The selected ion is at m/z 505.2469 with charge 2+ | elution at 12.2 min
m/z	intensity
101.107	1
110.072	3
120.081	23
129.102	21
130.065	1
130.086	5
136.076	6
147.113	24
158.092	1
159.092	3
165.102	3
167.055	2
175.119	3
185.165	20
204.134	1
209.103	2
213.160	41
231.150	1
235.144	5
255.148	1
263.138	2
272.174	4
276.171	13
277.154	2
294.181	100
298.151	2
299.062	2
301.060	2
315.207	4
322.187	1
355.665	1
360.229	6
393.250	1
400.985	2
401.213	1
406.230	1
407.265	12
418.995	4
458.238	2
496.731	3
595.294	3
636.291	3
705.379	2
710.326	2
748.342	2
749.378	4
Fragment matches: y1 +R at 175.12, y3 +PE at 401.21, y4 +G at 458.24, y5 +H at 595.29, y5++ at 298.15, y6 +D at 710.33, y6++ at 355.67, y1-NH3 at 158.09, a2 at 272.17, prec-NH3++ at 496.73, imm. H at 110.07, imm. W at 159.09
Possible peptides:
1) WLDHGPER	strong, 90%
Mods: none
Monoisotopic mass: 1008.4777 Da
Mass error: +1.5 ppm
Backbone bonds with an ion: 5 of 7
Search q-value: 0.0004
Taxon: Chlamydomonas reinhardtii

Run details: Material from Chlamydomonas reinhardtii was analysed. Conditions of this sample: strain: 21gr (CC-1690, mt+); genotype: wild type; material: cilia. Digestion of the proteins employed trypsin. Tandem mass spectra were obtained on Q Exactive HF by means of HCD fragmentation.